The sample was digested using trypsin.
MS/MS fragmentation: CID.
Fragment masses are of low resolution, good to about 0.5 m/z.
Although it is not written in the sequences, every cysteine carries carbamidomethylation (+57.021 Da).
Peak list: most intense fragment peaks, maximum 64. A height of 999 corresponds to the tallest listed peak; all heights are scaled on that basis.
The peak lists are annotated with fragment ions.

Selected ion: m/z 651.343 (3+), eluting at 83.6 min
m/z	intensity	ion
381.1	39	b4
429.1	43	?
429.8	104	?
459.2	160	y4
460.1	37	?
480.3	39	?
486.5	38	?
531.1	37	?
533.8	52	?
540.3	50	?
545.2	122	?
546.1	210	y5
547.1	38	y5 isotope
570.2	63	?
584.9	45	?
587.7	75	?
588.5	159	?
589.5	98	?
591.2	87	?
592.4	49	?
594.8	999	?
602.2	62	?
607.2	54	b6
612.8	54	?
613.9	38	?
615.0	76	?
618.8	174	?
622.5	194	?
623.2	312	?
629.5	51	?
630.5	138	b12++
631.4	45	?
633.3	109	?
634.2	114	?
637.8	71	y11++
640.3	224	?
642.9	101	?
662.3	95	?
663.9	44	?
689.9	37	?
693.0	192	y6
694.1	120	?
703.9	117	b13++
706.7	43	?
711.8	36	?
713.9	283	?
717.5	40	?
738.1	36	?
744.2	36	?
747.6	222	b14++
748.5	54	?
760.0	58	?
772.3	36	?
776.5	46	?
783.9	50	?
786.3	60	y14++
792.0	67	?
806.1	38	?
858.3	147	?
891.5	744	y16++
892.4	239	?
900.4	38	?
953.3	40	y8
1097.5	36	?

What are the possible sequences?
AVPIPEASSFFIFSPTNK, very strong, 99%

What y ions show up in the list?
y4, y5, y6, y8, y11, y14 and y16.

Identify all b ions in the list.
b4, b6, b12, b13 and b14.

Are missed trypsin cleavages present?
No.

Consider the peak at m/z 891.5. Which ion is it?
m/z 891.5: y16++, the last 16 residues (PIPEASSFFIFSPTNK), charge 2+.